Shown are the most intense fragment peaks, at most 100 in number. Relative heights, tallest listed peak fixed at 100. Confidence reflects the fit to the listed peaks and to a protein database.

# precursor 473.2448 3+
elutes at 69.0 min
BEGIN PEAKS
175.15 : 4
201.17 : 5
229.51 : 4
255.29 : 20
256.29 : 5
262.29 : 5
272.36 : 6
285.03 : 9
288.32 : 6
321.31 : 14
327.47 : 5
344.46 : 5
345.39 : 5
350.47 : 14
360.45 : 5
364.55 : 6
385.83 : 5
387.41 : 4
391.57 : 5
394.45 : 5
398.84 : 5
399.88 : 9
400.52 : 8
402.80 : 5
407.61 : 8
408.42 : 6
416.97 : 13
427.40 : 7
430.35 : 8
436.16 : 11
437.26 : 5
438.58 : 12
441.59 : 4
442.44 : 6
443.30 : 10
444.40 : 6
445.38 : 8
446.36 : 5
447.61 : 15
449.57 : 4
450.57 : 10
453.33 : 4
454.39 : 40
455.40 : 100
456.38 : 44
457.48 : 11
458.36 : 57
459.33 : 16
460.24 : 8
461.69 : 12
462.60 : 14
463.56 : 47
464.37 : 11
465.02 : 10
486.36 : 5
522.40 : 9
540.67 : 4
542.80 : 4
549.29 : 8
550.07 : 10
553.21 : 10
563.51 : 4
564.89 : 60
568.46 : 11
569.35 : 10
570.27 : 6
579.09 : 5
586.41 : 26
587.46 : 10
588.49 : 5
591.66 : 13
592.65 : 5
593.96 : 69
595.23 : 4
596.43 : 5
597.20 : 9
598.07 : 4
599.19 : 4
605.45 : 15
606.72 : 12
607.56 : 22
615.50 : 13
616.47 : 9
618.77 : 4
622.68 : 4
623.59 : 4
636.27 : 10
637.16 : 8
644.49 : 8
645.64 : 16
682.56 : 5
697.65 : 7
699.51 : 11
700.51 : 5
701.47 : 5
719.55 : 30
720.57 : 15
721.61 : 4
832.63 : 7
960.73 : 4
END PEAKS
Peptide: RLGMFNIQHC[Propionamide]K 0.90
Mods: propionamide on C10
Formula: C61H100N20O15S2
Monoisotopic mass: 1416.7118 Da
Error: +0.5 ppm
Matched intensity: 19%
Bond coverage: 5 of 10
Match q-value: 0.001
Taxon: Homo sapiens
Neutral mass: 1416.713 Da
Fragment assignments: 458.36 (y3 or b4); 719.55 (b6); 586.41 (y4); 720.57 (b6 iso1); 605.45 (b5); 321.31 (y2); 350.47 (y5²⁺); 416.97 (b7²⁺); 699.51 (y5); 407.61 (y6²⁺); 832.63 (b7); 700.51 (y5 iso1); 360.45 (b6²⁺); 327.47 (b3)

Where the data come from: The sample was prepared from Homo sapiens. Sample conditions: material: carotid atherosclerotic plaque tissue; clinical group: carotid atherosclerosis; method: SDS-PAGE in-gel tryptic digest, label-free LC-MS/MS; fraction: gel band 10. Protease: trypsin. Acquired with CID fragmentation. Expect fragment mass errors of up to 0.5 m/z.